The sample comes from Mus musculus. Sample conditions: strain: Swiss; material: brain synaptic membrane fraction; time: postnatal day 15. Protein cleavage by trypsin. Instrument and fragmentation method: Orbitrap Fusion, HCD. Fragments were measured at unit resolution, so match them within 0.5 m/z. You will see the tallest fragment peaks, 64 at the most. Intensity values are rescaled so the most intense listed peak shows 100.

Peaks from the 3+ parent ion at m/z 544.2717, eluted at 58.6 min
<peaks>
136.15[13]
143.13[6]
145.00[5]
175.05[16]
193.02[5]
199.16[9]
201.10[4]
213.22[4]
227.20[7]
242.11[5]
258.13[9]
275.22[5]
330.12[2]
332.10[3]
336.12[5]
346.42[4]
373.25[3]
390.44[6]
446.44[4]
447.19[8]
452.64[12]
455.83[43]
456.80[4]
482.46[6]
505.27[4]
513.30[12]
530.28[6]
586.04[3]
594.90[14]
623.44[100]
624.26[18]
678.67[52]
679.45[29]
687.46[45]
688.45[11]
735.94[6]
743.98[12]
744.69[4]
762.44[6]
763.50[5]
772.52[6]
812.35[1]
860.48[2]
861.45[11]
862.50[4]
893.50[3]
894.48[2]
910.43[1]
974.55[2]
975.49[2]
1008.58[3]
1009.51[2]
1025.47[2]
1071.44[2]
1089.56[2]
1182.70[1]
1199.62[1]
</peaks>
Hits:
1. SGLQGYDMSTFIRR [very strong, 99%]
Modifications: none; Chemical formula: C70H111N21O22S; Calculated monoisotopic mass: 1629.7933 Da; Matched intensity: 56%; Bonds covered: 9 of 13; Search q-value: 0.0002; Protein's organism: Mus musculus; Stretches of unproven order: S9-R13
Peaks accounted for:
* 175.05 = y1
* 390.44 = y6²⁺
* 910.43 = y7
* 455.83 = y7²⁺
* 1025.47 = y8
* 513.30 = y8²⁺
* 594.90 = y9²⁺
* 623.44 = y10²⁺
* 687.46 = y11²⁺
* 743.98 = y12²⁺
* 772.52 = y13²⁺
* 145.00 = b2
* 258.13 = b3
* 762.44 = y6-NH3
* 893.50 = y7-NH3
* 1008.58 = y8-NH3
* 452.64 = y11-H2O³⁺
* 136.15 = immonium Y
* 894.48 = y7-NH3 M+1
* 1009.51 = y8-NH3 M+1